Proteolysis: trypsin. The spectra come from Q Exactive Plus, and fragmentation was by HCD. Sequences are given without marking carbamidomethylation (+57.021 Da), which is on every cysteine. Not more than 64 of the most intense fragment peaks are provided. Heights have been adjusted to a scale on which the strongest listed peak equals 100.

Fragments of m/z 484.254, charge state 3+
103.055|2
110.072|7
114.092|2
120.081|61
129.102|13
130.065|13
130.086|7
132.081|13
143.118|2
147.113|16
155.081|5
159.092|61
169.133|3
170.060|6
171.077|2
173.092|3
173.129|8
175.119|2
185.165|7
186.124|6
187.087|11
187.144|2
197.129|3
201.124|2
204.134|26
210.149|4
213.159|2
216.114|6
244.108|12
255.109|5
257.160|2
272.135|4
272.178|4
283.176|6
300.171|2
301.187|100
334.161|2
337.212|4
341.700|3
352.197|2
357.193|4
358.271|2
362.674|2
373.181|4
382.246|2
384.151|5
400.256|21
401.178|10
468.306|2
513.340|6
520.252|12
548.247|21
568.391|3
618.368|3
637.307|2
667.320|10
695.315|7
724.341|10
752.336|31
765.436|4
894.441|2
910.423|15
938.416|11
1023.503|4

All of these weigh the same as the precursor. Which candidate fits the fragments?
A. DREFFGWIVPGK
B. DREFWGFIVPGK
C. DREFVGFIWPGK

Best fit: A
b and y ions matched: 11 for A, 9 for B and 6 for C.

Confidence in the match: near certain
Explained peaks: 147.113 = y1; 204.134 = y2; 301.187 = y3; 400.256 = y4; 513.340 = y5; 272.135 = b2; 401.178 = b3; 548.247 = b4; 695.315 = b5; 752.336 = b6; 938.416 = b7; 129.102 = y1-H2O; 130.086 = y1-NH3; 186.124 = y2-H2O; 283.176 = y3-H2O; 382.246 = y4-H2O; 341.700 = y6-NH3²⁺; 255.109 = b2-NH3; 384.151 = b3-NH3; 373.181 = a3; 520.252 = a4; 667.320 = a5; 724.341 = a6; 910.423 = a7; 155.081 = internal PG; 169.133 = internal VP-CO; 185.165 = internal IV-CO; 197.129 = internal VP; 213.159 = internal IV; 216.114 = internal GW-CO; 244.108 = internal GW; 272.178 = internal WI-CO; 300.171 = internal WI; 357.193 = internal GWI; 120.081 = immonium F; 159.092 = immonium W